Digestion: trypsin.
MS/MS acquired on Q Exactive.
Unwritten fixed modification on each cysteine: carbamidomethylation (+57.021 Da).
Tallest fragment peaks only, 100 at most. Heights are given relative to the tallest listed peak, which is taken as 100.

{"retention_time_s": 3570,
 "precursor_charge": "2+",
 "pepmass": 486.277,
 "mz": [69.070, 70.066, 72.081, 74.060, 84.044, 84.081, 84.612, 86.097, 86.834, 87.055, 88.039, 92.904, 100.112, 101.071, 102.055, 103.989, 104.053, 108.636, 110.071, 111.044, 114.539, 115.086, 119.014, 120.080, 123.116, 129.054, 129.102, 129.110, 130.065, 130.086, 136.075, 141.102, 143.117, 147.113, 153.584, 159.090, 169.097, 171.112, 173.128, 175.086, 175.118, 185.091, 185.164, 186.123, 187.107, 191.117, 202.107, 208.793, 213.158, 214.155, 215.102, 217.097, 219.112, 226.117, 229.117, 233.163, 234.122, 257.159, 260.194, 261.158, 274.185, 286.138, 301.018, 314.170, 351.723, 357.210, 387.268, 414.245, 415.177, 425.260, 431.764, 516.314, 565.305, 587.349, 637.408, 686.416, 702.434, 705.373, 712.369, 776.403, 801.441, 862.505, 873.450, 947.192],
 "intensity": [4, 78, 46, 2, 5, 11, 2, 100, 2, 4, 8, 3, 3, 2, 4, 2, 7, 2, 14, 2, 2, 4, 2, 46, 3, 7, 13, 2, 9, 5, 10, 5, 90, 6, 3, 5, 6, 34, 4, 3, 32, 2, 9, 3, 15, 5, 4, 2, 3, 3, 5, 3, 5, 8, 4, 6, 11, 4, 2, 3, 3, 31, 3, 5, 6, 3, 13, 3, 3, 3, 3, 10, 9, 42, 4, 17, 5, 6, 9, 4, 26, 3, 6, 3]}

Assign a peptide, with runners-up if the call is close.
GLDVAELVR
How sure: secure

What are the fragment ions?
  175.118 y1 +R
  274.185 y2 +V
  387.268 y3 +L
  516.314 y4 +E
  587.349 y5 +A
  686.416 y6 +V
  801.441 y7 +D
  171.112 b2 +GL
  286.138 b3 +D
  257.159 y2-NH3
  143.117 a2
  185.164 int. LV-CO
  187.107 int. DV-CO
  213.158 int. LV
  215.102 int. DV
  229.117 int. LD
  314.170 int. AEL
  415.177 int. DVAE
  72.081 immonium V
  84.044 immonium E-H2O
  86.097 immonium L/I
  88.039 immonium D
  102.055 immonium E

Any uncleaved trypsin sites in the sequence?
None.

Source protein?
Glutamate dehydrogenase (gdhA, A0A0K2G876), residues 253 to 261.

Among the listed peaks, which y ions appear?
y1, y2, y3, y4, y5, y6 and y7.